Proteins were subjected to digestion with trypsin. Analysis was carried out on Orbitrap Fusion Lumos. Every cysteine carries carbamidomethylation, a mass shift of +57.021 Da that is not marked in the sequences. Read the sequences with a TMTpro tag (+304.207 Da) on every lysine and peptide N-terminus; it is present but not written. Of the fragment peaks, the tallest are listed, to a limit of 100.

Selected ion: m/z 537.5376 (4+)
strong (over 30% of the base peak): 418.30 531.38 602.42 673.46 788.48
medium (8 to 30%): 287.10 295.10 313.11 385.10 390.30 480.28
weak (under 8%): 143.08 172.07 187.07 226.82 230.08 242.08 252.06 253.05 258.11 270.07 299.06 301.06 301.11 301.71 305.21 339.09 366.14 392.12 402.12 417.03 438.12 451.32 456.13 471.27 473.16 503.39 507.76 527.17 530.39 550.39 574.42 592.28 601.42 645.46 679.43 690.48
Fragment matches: 451.32 (y1 +K) | 550.39 (y2 +V) | 679.43 (y3 +E) | 418.30 (b1 +I) | 531.38 (b2 +I) | 602.42 (b3 +A) | 673.46 (b4 +A) | 788.48 (b5 +D) | 390.30 (a1) | 503.39 (a2) | 574.42 (a3) | 645.46 (a4) | 143.08 (internal AA) | 172.07 (internal NG) | 187.07 (internal AD) | 230.08 (internal DN) | 258.11 (internal AAD) | 287.10 (internal DNG) | 301.11 (internal ADN) | 305.21 (tag ion)
Peptide: IIAADNGDAWVEVK, carrying a calcium ion in place of two protons (+37.947 Da) at an undetermined site
Conf.: 0.90
Alternatives: none found
Observed mass: 2146.121 Da